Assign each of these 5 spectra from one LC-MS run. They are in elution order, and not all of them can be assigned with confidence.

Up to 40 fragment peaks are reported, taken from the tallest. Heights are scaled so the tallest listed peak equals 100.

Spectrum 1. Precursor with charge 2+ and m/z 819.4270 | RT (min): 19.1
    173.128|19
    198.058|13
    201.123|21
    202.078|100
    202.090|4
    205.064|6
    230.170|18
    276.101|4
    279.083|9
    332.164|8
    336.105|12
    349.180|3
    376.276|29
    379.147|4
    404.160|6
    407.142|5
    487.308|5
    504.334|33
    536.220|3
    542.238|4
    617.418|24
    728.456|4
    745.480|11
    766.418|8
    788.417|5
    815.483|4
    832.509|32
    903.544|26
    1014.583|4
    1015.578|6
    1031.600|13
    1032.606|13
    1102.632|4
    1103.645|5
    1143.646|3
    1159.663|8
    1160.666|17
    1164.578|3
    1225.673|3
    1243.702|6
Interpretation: TVMM[Oxidation]GAQASQIQK[TMT6plex] (prob. 0.98)
Identified fragments: 173.128: a2; 201.123: b2; 205.064: internal M[Oxidation]G; 230.170: intact tag; 276.101: internal M[Oxidation]GA; 279.083: internal MM[Oxidation]; 332.164: b3; 336.105: internal MM[Oxidation]G; 376.276: y1; 404.160: internal M[Oxidation]GAQ; 407.142: internal MM[Oxidation]GA; 487.308: y2-NH3; 504.334: y2; 536.220: b5; 617.418: y3; 728.456: y4-NH3; 745.480: y4; 815.483: y5-NH3; 832.509: y5; 903.544: y6; 1014.583: y7-NH3; 1031.600: y7; 1032.606: y7 iso1; 1102.632: y8; 1159.663: y9

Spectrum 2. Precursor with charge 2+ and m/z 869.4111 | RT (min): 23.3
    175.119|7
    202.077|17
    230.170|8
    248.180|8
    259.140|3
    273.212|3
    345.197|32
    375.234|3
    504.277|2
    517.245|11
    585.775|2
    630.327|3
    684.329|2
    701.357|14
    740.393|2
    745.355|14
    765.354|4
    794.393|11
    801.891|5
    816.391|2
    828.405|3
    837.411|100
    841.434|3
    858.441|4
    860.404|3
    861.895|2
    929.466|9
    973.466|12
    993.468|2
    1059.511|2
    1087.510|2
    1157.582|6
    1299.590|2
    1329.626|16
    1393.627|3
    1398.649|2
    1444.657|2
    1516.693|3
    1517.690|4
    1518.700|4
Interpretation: [TMT6plex]-N[Deamidated]GDIDIDNM[Oxidation]EVTR (prob. 0.99)
Identified fragments: 175.119: y1; 230.170: intact tag; 259.140: y2-NH3; 345.197: b1; 375.234: y3; 504.277: y4; 517.245: b3; 630.327: b4; 701.357: y6-CH4SO; 745.355: b5; 765.354: y6; 837.411: prec-CH4SO++; 858.441: b6; 860.404: prec-H2O++; 929.466: y8-CH4SO; 973.466: b7; 993.468: y8; 1059.511: a8; 1087.510: b8; 1157.582: y10-CH4SO; 1299.590: b10-CH4SO; 1329.626: y12-CH4SO; 1393.627: y12; 1398.649: b11-CH4SO; 1444.657: b11-H2O

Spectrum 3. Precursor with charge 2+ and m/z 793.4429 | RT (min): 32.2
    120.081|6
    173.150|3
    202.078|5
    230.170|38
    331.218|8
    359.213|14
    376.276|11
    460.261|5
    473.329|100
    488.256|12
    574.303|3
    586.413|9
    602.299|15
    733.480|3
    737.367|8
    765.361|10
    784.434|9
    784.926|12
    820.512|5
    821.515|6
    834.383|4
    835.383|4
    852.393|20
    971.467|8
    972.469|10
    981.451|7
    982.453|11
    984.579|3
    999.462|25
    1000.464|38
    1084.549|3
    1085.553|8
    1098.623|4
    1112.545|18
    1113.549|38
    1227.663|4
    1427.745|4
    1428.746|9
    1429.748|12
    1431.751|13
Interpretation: [TMT6plex]-EENYSFIPK[TMT6plex] as its M+1 isotope (prob. 0.90)
Identified fragments: 120.081: F immonium; 230.170: intact tag; 331.218: a1; 359.213: b1; 376.276: y1; 460.261: a2; 473.329: y2; 488.256: b2; 574.303: a3; 586.413: y3; 602.299: b3; 733.480: y4; 737.367: a4; 765.361: b4; 820.512: y5; 821.515: y5 iso1; 834.383: b5-H2O; 835.383: b5-H2O iso1; 852.393: b5; 971.467: a6; 972.469: a6 iso1; 981.451: b6-H2O; 982.453: b6-H2O iso1; 999.462: b6; 1000.464: b6 iso1; 1084.549: a7; 1085.553: a7 iso1; 1112.545: b7; 1113.549: b7 iso1

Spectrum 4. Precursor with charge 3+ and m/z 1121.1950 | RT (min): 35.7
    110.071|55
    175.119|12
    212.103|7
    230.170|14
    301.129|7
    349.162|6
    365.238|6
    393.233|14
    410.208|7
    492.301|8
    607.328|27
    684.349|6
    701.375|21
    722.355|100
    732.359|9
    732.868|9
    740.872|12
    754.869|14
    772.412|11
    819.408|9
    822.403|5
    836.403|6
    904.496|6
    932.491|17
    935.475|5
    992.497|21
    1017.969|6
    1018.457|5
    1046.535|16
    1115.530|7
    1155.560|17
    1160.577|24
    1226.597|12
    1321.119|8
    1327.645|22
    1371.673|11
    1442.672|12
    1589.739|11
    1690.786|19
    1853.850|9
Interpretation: no peptide assigned

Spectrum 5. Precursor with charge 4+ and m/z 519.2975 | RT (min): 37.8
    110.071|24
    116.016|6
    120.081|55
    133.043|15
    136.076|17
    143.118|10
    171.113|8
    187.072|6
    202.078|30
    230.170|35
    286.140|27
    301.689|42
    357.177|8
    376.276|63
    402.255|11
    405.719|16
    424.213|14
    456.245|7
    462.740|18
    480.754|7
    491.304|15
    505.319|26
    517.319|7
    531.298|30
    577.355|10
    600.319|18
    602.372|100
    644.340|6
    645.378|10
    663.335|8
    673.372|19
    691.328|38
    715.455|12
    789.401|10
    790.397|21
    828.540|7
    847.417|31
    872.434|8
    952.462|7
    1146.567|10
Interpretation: [TMT6plex]-TAEC[Carbamidomethyl]VGIDAVIIPEK[TMT6plex] as its M+1 isotope (prob. 0.99)
Identified fragments: 133.043: C(cam) immonium; 143.118: internal GI-CO; 171.113: internal GI; 187.072: internal DA; 230.170: intact tag; 286.140: internal GID; 301.689: y3++; 357.177: internal GIDA; 376.276: y1; 402.255: b2; 505.319: y2; 531.298: b3; 602.372: y3; 663.335: a4; 691.328: b4; 715.455: y4; 790.397: b5; 828.540: y5; 847.417: b6; 1146.567: b9

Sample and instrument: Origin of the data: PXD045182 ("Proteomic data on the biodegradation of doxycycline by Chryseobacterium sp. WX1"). This one is from Chryseobacterium sp. P567. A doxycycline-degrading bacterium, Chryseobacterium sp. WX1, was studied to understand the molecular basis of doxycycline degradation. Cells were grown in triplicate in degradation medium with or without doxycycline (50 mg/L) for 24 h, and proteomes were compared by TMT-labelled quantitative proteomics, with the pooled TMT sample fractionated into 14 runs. Recorded for this sample: strain: WX1; material: cells; time: 24 h; medium: doxycycline degradation medium. Proteins were cut into peptides with trypsin. The instrument in this experiment was Orbitrap Exploris 480; ions were fragmented by HCD.